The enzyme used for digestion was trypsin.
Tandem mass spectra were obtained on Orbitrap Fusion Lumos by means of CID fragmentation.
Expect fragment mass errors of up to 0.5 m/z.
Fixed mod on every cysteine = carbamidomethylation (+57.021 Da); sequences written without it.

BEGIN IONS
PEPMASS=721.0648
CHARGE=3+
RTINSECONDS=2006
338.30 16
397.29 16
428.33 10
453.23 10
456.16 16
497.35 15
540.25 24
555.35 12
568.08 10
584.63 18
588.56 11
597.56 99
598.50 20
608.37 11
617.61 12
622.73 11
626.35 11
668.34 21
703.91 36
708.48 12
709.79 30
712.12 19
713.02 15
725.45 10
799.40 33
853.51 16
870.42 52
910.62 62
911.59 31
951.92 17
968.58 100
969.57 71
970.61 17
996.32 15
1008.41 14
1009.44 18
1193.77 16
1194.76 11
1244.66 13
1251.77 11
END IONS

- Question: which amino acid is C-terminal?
  Lysine (K).

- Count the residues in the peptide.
  It contains 21 residues.

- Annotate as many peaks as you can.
  y3 (397.29), b5 (497.35), b12-H2O++ (568.08), y11-H2O++ (588.56), y11++ or y5 (597.56), b13-H2O++ (617.61), b13++ (626.35), y6-NH3 (708.48), y6 (725.45), y7 (853.51), y8 (910.62), y8 isotope (911.59), b19++ (951.92), b10 (968.58), b10 isotope (969.57), y19++ (996.32), b20++ (1008.41), y11 (1193.77), y11 isotope (1194.76), b13 (1251.77)

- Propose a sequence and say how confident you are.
  1. AVVARPESSAPSVGQQSIHLK, 0.99

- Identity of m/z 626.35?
  Identity of m/z 626.35: b13++ - the first 13 residues (AVVARPESSAPSV), charge 2+.

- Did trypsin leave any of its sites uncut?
  Zero missed sites.

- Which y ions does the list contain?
  y3, y6, y7, y8, y11 and y19.